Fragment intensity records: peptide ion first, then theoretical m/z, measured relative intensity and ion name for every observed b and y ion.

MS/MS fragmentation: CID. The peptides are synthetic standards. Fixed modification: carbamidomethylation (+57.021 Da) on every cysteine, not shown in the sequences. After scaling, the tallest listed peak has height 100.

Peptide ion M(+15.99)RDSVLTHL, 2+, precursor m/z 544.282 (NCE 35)
478.735; 100 b8(2+)
819.403; 83 b7
470.764; 53 y8(2+)
718.355; 43 b6
269.161; 36 y2
370.208; 28 y3
940.521; 17 y8
419.171; 12 b3
669.393; 10 y6
605.271; 9 b5
483.293; 8 y4
506.203; 7 b4
784.420; 5 y7
410.205; 5 b7(2+)
956.462; 4 b8
304.144; 3 b2
582.361; 3 y5
242.150; 3 y4(2+)
335.200; 1 y6(2+)
303.139; 1 b5(2+)

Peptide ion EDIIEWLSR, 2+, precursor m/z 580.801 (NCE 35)
690.357; 100 y5
561.314; 80 y4
375.235; 53 y3
803.441; 45 y6
262.151; 36 y2
358.161; 18 b3
899.451; 16 b7
471.245; 14 b4
916.525; 11 y7
600.288; 10 b5
245.077; 8 b2
786.367; 8 b6
458.766; 6 y7(2+)
402.224; 6 y6(2+)
986.483; 5 b8
175.119; 3 y1
516.280; 1 y8(2+)
345.682; 1 y5(2+)
1031.552; 1 y8
281.161; 1 y4(2+)

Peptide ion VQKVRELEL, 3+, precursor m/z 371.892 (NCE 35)
491.788; 100 b8(2+)
132.102; 9 y1
228.134; 6 b2
228.152; 6 b4(2+)
443.771; 6 y7(2+)
507.801; 4 y8(2+)
427.266; 4 b7(2+)
306.203; 1 b5(2+)
261.145; 1 y2
611.399; 1 b5
758.441; 1 y6
740.441; 1 b6
455.298; 1 b4
356.229; 1 b3
659.372; 1 y5
503.271; 1 y4
853.525; 1 b7
370.724; 1 b6(2+)

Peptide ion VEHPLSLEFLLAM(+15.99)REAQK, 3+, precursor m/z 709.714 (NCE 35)
881.482; 100 y15(2+)
950.011; 21 y16(2+)
849.425; 16 y7
366.177; 11 b3
891.466; 8 b15(2+)
776.414; 4 y13(2+)
776.430; 4 b7
832.956; 3 y14(2+)
991.014; 3 b17(2+)
675.377; 2 b12(2+)
962.509; 2 y8
639.858; 1 b11(2+)
926.985; 1 b16(2+)
778.388; 1 y6
611.834; 1 y10(2+)
583.316; 1 b10(2+)
576.314; 1 b5
346.208; 1 y3
1014.533; 1 y17(2+)
631.352; 1 y5
905.473; 1 b8
229.118; 1 b2
732.898; 1 y12(2+)
475.251; 1 y4
1165.625; 1 b10
1052.541; 1 b9
663.346; 1 b6
332.177; 1 b6(2+)
463.230; 1 b4
425.216; 1 y7(2+)
453.240; 1 b8(2+)
275.171; 1 y2
748.895; 1 b13(2+)
1222.661; 1 y10
1075.593; 1 y9
538.300; 1 y9(2+)
1278.709; 1 b11
232.119; 1 b4(2+)
316.180; 1 y5(2+)
1551.820; 1 y13
1351.704; 1 y11
1664.904; 1 y14
1852.963; 1 b16
1652.883; 1 b14
238.129; 1 y4(2+)

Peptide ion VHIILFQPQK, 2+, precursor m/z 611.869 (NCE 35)
986.603; 100 y8
873.519; 86 y7
350.219; 53 b3
237.135; 45 b2
647.351; 37 y5
760.435; 35 y6
562.335; 32 y9(2+)
576.387; 29 b5
851.514; 28 b7
372.224; 24 y3
723.455; 20 b6
463.303; 19 b4
500.283; 11 y4
1076.625; 8 b9
948.567; 1 b8
275.171; 1 y2
493.805; 1 y8(2+)
1123.662; 1 y9
426.261; 1 b7(2+)
380.721; 1 y6(2+)
474.787; 1 b8(2+)
437.263; 1 y7(2+)

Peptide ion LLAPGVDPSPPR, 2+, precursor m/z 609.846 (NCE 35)
461.243; 100 y9(2+)
496.762; 61 y10(2+)
921.479; 34 y9
553.304; 23 y11(2+)
553.309; 23 y5
369.224; 10 y3
668.336; 9 y6
992.516; 8 y10
666.382; 8 b7
298.213; 7 b3
227.175; 6 b2
551.355; 6 b6
824.426; 2 y8
767.405; 2 y7
850.467; 2 b9
452.287; 1 b5
456.257; 1 y4
947.520; 1 b10
272.172; 1 y2
395.265; 1 b4
1044.572; 1 b11
1105.600; 1 y11
384.206; 1 y7(2+)
763.435; 1 b8
334.672; 1 y6(2+)
175.119; 1 y1

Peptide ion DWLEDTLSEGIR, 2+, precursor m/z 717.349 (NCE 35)
561.299; 100 y5
1019.500; 77 y9
890.458; 64 y8
1132.584; 52 y10
302.114; 47 b2
873.399; 43 b7
674.383; 37 y6
474.267; 33 y4
345.224; 31 y3
415.198; 29 b3
544.240; 25 b4
775.431; 25 y7
960.431; 18 b8
760.315; 17 b6
659.267; 17 b5
566.796; 15 y10(2+)
1259.579; 12 b11
1089.474; 10 b9
288.203; 7 y2
1146.495; 6 b10
510.254; 1 y9(2+)
388.219; 1 y7(2+)
1318.664; 1 y11

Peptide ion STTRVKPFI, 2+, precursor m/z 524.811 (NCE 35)
673.399; 100 b6
376.223; 49 y3
459.264; 45 b8(2+)
385.730; 16 b7(2+)
446.236; 12 b4
279.170; 12 y2
545.304; 9 b5
603.386; 5 y5
430.771; 4 y7(2+)
860.535; 4 y7
481.295; 3 y8(2+)
189.087; 2 b2
770.452; 2 b7
337.203; 2 b6(2+)
917.520; 1 b8
759.488; 1 y6
290.135; 1 b3
273.156; 1 b5(2+)
380.247; 1 y6(2+)
302.197; 1 y5(2+)
961.583; 1 y8
223.622; 1 b4(2+)

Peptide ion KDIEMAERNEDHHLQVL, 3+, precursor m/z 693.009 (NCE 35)
666.298; 100 b11(2+)
859.899; 84 b14(2+)
974.963; 68 y16(2+)
923.929; 52 b15(2+)
617.296; 47 b5
973.463; 38 b16(2+)
973.477; 38 b8
860.907; 34 y14(2+)
917.449; 33 y15(2+)
746.431; 30 y6
803.357; 30 b13(2+)
487.242; 29 b8(2+)
609.372; 16 y5
608.785; 15 b10(2+)
357.213; 13 b3
730.866; 13 y12(2+)
544.264; 12 b9(2+)
244.129; 10 b2
472.313; 10 y4
486.256; 10 b4
796.386; 9 y13(2+)
231.170; 4 y2
359.229; 4 y3
373.719; 4 y6(2+)
431.233; 4 y7(2+)
861.458; 3 y7
309.152; 3 b5(2+)
495.754; 3 y8(2+)
1087.520; 2 b9
688.333; 2 b6
990.500; 2 y8
817.376; 2 b7
1104.543; 1 y9
409.192; 1 b7(2+)